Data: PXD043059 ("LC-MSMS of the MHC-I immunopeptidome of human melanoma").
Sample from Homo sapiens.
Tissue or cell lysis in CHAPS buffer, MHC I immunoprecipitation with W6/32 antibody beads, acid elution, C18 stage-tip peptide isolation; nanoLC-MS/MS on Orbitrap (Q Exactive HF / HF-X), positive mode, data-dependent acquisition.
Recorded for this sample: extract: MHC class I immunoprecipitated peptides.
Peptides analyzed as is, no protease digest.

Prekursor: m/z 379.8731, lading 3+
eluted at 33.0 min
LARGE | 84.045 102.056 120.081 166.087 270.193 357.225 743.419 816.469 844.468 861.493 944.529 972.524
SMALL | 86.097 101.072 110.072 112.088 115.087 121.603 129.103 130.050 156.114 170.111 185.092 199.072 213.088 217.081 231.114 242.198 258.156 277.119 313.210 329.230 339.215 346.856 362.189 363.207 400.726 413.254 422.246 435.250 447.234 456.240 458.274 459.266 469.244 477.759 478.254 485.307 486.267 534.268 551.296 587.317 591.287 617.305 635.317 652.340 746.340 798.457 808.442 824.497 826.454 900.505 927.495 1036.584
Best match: RLSETRTQF
Match probability: 99%
Next best: -
PTMs: none; Calculated monoisotopic mass: 1136.5938 Da; Mass error: +3.2 ppm; Intensity explained: 75%; Backbone bonds with an ion: 7 of 8; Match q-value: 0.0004; Protein's organism: Homo sapiens; Precursor neutral mass: 1136.597 Da
Fragment annotation: y1 = 166.087, y4 = 551.296, y5 = 652.340, b2 = 270.193, b3 = 357.225, b4 = 486.267, b5 = 587.317, b6 = 743.419, b7 = 844.468, b8 = 972.524, y2-NH3 = 277.119, y4-NH3 = 534.268, y5-NH3 = 635.317, b3-H2O = 339.215, b3-H2O++ = 170.111, b4-NH3 = 469.244, b6-H2O++ = 363.207, b7-H2O = 826.454, b8-H2O++ = 477.759, b8-NH3++ = 478.254, a2 = 242.198, a3 = 329.230, a4 = 458.274, a7 = 816.469, a8 = 944.529, int(SE-H2O) = 199.072, int(SE) = 217.081, int(TR) = 258.156, E-H2O immonium = 84.045, L/I immonium = 86.097, Q immonium = 101.072, E immonium = 102.056, R-NH3 immonium = 112.088, F immonium = 120.081